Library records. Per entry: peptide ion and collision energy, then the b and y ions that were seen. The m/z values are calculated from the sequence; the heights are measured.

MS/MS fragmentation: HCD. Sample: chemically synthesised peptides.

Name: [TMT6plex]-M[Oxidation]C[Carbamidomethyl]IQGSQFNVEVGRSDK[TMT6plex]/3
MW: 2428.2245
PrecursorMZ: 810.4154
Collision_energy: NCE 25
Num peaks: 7
376.276 500 y1
445.766 500 y6++
778.379 250 b4
826.434 250 y13++
890.463 250 y14++
1027.020 250 y16++
1027.485 999 b16++

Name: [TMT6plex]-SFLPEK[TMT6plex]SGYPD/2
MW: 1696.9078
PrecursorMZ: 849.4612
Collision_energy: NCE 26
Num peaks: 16
231.098 60 y2
317.202 40 b1
464.271 80 b2
561.287 10 y8++
577.355 250 b3
580.858 60 b6++
624.374 60 b7++
652.884 100 b8++
734.416 999 b9++
782.942 50 b10++
803.450 50 b5
895.472 60 y6
1121.568 270 y8
1234.652 40 y9
1381.720 40 y10
1467.825 40 b9

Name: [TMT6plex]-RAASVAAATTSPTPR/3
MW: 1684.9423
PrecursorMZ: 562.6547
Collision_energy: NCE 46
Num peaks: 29
175.119 217 y1
193.639 109 b1++
229.158 33 b2++
235.640 109 y4++
264.676 54 b3++
272.172 380 y2
308.192 554 b4++
357.727 434 b5++
373.219 87 y3
386.271 98 b1
393.245 999 b6++
428.764 739 b7++
457.308 22 b2
464.282 315 b8++
470.272 456 y4
514.806 65 b9++
528.346 54 b3
557.304 402 y5
565.330 11 b10++
615.378 261 b4
658.352 348 y6
714.446 293 b5
759.400 250 y7
785.483 358 b6
830.437 185 y8
856.520 217 b7
901.474 109 y9
927.557 65 b8
972.511 65 y10

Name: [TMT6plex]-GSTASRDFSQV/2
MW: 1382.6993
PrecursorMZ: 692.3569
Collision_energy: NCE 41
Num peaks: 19
118.086 60 y1
246.145 75 y2
287.192 268 b1
333.177 60 y3
374.224 253 b2
395.224 253 b6++
452.738 999 b7++
475.271 462 b3
526.272 89 b8++
546.308 835 b4
569.788 209 b9++
633.341 462 b5
633.817 373 b10++
751.373 60 y6
838.405 60 y7
904.469 30 b7
909.442 104 y8
1010.490 75 y9
1097.522 104 y10

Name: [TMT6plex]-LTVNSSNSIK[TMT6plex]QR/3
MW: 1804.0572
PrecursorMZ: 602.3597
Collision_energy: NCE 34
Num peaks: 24
175.119 714 y1
303.178 89 y2
330.721 54 y3++
343.254 482 b1
387.263 71 y4++
430.779 143 y5++
444.302 232 b2
487.801 89 y6++
531.317 89 y7++
543.370 250 b3
574.833 143 y8++
631.854 250 y9++
657.413 321 b4
660.435 71 y3
681.389 303 y10++
731.912 999 y11++
744.445 178 b5
751.951 250 b10++
815.980 624 b11++
831.477 125 b6
974.594 54 y6
1032.552 71 b8
1148.658 54 y8
1262.701 36 y9

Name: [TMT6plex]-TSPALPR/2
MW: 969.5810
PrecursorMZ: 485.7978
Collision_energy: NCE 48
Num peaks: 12
175.119 692 y1
272.172 628 y2
277.176 13 y5++
331.218 448 b1
385.256 90 y3
418.250 999 b2
456.293 64 y4
515.303 90 b3
553.346 179 y5
586.340 794 b4
640.378 102 y6
699.424 64 b5

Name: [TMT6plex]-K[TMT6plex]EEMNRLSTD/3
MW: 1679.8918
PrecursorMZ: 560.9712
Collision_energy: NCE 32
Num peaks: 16
134.045 194 y1
235.092 596 y2
294.218 417 b1++
322.124 119 y3
358.739 835 b2++
423.260 999 b3++
488.781 552 b4++
545.802 477 b5++
587.428 75 b1
591.310 75 y5
623.853 134 b6++
705.353 253 y6
723.911 75 b8++
836.393 268 y7
965.436 268 y8
1094.478 164 y9

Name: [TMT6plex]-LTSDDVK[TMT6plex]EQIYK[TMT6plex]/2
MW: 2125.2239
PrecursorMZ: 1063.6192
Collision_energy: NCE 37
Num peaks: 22
343.254 470 b1
376.276 659 y1
444.302 270 b2
539.339 999 y2
646.361 839 b4
652.423 230 y3
673.882 170 b8++
683.429 749 y7++
737.911 719 b9++
740.942 480 y8++
761.388 889 b5
780.482 450 y4
794.453 410 b10++
841.972 230 y10++
892.496 519 y11++
909.524 270 y5
1217.714 280 b7
1266.782 210 y6
1346.757 190 b8
1365.851 320 y7
1474.815 300 b9
1480.878 280 y8

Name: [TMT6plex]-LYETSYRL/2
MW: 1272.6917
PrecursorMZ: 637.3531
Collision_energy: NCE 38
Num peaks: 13
132.102 130 y1
288.203 130 y2
343.254 999 b1
451.266 120 y3
506.318 450 b2
571.806 410 b7++
635.360 899 b3
639.346 579 y5
736.408 470 b4
768.389 170 y6
823.440 909 b5
931.452 809 y7
986.503 270 b6

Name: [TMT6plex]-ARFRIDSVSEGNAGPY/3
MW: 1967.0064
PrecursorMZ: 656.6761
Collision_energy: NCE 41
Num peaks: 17
182.081 160 y1
279.134 999 y2
301.207 40 b1
336.155 90 y3
380.743 60 b4++
437.285 60 b5++
457.308 100 b2
494.798 559 b6++
538.314 60 b7++
587.848 50 b8++
604.377 20 b3
631.364 60 b9++
695.886 120 b10++
724.396 180 b11++
781.418 400 b12++
816.936 60 b13++
845.447 80 b14++